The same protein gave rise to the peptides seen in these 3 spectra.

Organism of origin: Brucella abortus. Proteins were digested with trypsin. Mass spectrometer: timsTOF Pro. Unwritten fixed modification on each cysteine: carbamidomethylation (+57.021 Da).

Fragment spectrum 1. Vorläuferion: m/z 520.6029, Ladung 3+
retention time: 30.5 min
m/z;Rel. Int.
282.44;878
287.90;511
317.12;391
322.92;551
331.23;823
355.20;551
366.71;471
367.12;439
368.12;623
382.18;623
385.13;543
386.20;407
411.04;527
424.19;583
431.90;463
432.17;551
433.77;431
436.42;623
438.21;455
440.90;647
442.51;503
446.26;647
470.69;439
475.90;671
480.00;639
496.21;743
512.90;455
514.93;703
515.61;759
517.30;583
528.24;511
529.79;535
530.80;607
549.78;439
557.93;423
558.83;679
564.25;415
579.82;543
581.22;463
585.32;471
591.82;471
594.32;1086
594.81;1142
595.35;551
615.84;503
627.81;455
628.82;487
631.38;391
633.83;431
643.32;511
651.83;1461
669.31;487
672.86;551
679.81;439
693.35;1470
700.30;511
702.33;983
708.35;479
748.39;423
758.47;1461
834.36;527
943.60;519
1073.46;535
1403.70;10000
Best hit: GVTDEDANKLADALK
ID confidence: almost certain, 99%
Matched peaks: {"y3": 331.23, "y4": 446.26, "y5": 517.30, "y7": 758.47, "y10++": 529.79, "y11++": 594.32, "y12++": 651.83, "y13": 1403.70, "y11-H2O++": 585.32, "y12-NH3++": 643.32, "y13-H2O++": 693.35, "precursor-NH3+++": 514.93, "y11++ isotope": 594.81}

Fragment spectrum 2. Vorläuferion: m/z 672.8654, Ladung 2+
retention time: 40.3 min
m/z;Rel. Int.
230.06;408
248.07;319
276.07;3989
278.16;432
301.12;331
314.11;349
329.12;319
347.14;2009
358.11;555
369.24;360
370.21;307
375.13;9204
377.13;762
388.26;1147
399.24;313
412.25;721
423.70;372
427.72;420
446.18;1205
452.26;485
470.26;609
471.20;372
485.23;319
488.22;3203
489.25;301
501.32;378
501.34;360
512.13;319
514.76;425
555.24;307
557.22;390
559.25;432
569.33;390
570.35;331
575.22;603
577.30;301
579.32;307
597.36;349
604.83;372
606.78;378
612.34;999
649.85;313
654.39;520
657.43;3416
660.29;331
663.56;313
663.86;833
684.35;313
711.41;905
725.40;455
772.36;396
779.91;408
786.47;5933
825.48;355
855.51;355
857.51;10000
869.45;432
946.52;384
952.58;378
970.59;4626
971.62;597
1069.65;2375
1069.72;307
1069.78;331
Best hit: CDVIAEGVIAAVK
ID confidence: almost certain, 99%
Matched peaks: {"y4": 388.26, "y5": 501.34, "y7": 657.43, "y8": 786.47, "y9": 857.51, "y10": 970.59, "y11": 1069.65, "b2": 276.07, "b3": 375.13, "b4": 488.22, "b5": 559.25, "y10-H2O": 952.58, "a2": 248.07, "a3": 347.14, "precursor-H2O++": 663.86}

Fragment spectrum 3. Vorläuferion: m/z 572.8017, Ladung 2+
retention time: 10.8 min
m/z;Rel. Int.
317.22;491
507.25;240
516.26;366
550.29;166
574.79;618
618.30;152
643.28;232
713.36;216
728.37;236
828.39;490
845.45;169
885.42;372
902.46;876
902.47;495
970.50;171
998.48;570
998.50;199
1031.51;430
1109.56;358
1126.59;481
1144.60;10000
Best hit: LEGGAREDGLK
ID confidence: almost certain, 99%
Matched peaks: {"y3": 317.22, "y8": 845.45, "y9": 902.47, "y10": 1031.51, "y10++": 516.26, "b7": 713.36, "b8": 828.39, "b9": 885.42, "b10": 998.48, "y10-H2O++": 507.25, "a10": 970.50, "precursor": 1144.60}

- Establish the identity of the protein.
  Succinate--CoA ligase [ADP-forming] subunit beta (sucC, Q57AX2).

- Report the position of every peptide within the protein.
  GVTDEDANKLADALK (164-178), LEGGAREDGLK (179-189), CDVIAEGVIAAVK (335-347).

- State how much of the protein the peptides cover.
  39 of 398 residues covered (10%).